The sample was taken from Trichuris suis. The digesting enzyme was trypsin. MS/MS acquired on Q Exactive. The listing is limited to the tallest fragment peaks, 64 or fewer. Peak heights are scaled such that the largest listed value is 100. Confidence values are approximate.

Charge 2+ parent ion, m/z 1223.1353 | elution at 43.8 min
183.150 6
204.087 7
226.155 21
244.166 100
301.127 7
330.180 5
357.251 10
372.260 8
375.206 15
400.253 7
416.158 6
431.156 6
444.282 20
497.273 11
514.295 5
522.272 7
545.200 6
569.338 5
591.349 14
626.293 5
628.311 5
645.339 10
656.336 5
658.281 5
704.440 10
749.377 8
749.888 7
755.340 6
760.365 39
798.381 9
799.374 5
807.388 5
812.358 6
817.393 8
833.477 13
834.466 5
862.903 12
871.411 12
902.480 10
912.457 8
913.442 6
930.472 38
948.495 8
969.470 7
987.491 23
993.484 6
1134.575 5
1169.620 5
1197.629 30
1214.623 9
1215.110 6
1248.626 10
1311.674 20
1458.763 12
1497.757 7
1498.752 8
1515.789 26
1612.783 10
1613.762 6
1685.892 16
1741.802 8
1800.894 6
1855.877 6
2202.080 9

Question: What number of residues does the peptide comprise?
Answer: 22 residues.

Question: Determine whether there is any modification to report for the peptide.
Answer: The answer is no.

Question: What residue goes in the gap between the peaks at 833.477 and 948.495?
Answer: Delta = 115.018; match: aspartate (D) (residue mass 115.027).

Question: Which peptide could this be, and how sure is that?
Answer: KGTINMDGLGPINWDELFSLPK, 90%

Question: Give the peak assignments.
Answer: 226.16: y(2)-H2O+, 244.17: y(2)+, 357.25: y(3)+, 372.26: a(4)+, 400.25: b(4)+, 416.16: NWD internal, 431.16: WDE internal, 444.28: y(4)+, 497.27: b(5)-NH3+, 514.30: b(5)+, 545.20: NWDE internal, 591.35: y(5)+, 626.29: PINWD internal, 628.31: b(6)-NH3+, 645.34: b(6)+, 656.34: b(13)++, 704.44: y(6)+, 749.38: b(14)++, 749.89: y(13)-NH3++, 755.34: PINWDE internal, 760.37: b(7)+, 798.38: b(15)-NH3++, 799.37: b(8)-H2O+, 817.39: b(8)+, 833.48: y(7)+, 862.90: b(16)-NH3++, 871.41: b(16)++, 902.48: a(9)+, 912.46: b(9)-H2O+, 913.44: b(9)-NH3+, 930.47: b(9)+, 948.50: y(8)+, 969.47: b(10)-H2O+, 987.49: b(10)+, 1134.58: y(9)+, 1197.63: b(12)+, 1214.62: prec-NH3++, 1248.63: y(10)+, 1311.67: b(13)+, 1458.76: y(12)+, 1497.76: b(14)+, 1498.75: y(13)-NH3+, 1515.79: y(13)+, 1612.78: b(15)+, 1685.89: y(15)+, 1741.80: b(16)+, 1800.89: y(16)+, 2202.08: b(20)+